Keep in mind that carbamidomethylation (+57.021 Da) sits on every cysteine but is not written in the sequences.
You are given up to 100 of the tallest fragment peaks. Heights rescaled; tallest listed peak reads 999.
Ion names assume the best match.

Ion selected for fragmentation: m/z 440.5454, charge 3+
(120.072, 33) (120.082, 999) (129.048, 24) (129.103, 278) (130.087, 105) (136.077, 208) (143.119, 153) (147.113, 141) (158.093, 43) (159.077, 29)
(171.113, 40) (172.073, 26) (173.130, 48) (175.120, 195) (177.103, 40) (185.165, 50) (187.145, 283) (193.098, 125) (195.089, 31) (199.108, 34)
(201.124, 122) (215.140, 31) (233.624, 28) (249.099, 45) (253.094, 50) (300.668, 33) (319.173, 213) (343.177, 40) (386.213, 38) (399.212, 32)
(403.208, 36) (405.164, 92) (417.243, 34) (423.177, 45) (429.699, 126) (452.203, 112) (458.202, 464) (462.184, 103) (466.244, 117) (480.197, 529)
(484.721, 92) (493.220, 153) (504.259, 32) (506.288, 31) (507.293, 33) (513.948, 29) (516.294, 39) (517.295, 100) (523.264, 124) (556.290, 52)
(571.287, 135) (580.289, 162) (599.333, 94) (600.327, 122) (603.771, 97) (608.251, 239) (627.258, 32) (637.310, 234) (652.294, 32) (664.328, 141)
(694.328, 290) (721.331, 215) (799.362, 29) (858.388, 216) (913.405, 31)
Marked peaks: 175.120 (y1 +R); 493.220 (y4 +CAS); 608.251 (y5 +D); 721.331 (y6 +I); 858.388 (y7 +H); 429.699 (y7++); 603.771 (y10++ +GYQ); 171.113 (b2 +IG); 158.093 (y1-NH3); 484.721 (y8-H2O++); 143.119 (a2); 136.077 (imm. Y)
Peptide matches:
#1 IGYQHIDCASR | confident
Elemental formula: C55H86N18O18S
Explained intensity: 22%
Backbone bonds with an ion: 7 of 10
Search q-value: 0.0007
Precursor neutral mass: 1318.614 Da

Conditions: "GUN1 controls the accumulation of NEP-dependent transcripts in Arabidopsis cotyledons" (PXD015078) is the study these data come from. The sample was obtained from Arabidopsis thaliana. Conditions of this sample: strain: Col-0; genotype: wild type; material: seedlings (cotyledons); treatment: lincomycin; time: 6 days after sowing; extract: soluble protein fraction. The proteins were cleaved with trypsin. What were the spectra measured on? Q Exactive.